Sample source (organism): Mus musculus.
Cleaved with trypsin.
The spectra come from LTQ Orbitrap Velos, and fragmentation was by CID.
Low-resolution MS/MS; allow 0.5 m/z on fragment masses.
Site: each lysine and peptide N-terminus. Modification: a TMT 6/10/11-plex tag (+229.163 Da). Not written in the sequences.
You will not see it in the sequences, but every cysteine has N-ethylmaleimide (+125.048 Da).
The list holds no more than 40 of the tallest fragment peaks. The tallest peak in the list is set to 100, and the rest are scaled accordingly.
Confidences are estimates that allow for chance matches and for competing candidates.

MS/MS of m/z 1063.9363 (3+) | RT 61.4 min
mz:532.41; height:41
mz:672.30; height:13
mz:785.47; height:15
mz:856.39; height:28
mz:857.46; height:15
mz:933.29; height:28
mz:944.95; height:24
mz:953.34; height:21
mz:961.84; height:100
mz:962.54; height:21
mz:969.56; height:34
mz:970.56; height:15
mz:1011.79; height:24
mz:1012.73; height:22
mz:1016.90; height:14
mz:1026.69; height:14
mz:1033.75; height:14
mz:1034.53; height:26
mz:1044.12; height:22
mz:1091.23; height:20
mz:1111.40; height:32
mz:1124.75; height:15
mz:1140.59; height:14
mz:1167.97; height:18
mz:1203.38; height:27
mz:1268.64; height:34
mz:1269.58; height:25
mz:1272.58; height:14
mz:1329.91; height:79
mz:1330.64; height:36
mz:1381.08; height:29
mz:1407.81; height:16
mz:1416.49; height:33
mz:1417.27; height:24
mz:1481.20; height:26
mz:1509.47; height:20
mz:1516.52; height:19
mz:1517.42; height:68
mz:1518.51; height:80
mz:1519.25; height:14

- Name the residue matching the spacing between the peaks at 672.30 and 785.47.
  gap=113.17; residue=leucine or isoleucine (L/I); residue mass=113.08

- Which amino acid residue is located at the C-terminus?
  The residue is lysine (K).

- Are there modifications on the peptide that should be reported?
  No modifications to list.

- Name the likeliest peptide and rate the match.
  EAGAGGLAIAVEGPSKAEISFEDRK
Confidence: near certain, 99%

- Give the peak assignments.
  y_13(2+) 961.84; b_23(2+) 1329.91; y_2 532.41; b_12 1268.64; b_9 or b_17(2+) 969.56; y_24(2+) 1416.49; y_16(2+) 1111.40; y_23(2+) 1381.08; y_12(2+) 933.29; b_8 856.39; y_18(2+) 1203.38; b_18(2+) 1034.53; b_12+i 1269.58; y_17(2+) 1167.97; b_24(2+) 1407.81; b_7 785.47; b_8+i 857.46; b_22(2+) 1272.58; b_6 672.30

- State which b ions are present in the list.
  b6, b7, b8, b12, b18, b22, b23 and b24.